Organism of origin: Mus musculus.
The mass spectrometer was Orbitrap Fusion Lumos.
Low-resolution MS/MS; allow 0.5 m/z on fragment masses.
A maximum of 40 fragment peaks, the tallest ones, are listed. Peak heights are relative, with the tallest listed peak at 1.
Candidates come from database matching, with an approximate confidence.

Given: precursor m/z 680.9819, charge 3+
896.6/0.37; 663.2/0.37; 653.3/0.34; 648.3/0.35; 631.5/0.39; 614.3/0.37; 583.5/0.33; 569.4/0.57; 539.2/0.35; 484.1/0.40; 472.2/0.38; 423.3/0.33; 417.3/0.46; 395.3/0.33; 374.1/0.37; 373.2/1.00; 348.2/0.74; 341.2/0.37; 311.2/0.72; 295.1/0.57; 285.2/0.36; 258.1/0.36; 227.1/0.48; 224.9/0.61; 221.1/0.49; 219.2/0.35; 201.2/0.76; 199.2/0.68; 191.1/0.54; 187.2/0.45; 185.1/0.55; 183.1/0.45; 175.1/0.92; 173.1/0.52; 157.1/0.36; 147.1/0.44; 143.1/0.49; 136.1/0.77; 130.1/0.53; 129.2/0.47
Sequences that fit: none found